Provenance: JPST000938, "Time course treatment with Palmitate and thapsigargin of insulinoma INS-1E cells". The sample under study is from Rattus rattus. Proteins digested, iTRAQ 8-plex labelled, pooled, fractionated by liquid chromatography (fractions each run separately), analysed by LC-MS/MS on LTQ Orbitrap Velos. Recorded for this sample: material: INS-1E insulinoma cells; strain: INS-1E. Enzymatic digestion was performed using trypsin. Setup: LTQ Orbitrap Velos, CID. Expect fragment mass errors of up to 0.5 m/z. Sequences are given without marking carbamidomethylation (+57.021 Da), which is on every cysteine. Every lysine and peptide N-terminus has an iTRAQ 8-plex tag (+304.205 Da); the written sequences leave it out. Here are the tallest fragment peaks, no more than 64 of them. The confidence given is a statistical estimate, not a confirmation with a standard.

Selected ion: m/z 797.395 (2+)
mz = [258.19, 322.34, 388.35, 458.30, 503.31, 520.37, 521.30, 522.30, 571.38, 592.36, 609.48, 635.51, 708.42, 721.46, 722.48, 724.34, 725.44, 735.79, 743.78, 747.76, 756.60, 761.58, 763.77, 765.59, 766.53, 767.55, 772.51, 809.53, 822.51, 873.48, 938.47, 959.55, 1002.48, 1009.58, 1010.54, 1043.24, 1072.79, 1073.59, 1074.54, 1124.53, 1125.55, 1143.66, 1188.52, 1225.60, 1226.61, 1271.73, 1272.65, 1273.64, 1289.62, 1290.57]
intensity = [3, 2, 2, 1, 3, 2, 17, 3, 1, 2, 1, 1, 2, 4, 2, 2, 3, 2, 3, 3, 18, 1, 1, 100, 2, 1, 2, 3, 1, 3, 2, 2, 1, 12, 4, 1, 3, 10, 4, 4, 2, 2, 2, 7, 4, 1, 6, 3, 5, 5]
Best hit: TDAETHLAEM[Oxidation]R
Match confidence: secure
Next best: none
Modified residues: oxidation on M10
Explained intensity: 25%
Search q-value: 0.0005
Stretches of unproven order: M10-R11
Peak labels: {"b2-18": 503.31, "b2": 521.30, "y4": 522.30, "b3": 592.36, "b4": 721.46, "b4 isotope": 722.48, "b5": 822.51, "y7": 873.48, "b6": 959.55, "b7": 1072.79, "y9": 1073.59, "y9 isotope": 1074.54, "b8": 1143.66, "y10": 1188.52, "b9": 1272.65, "b9 isotope": 1273.64}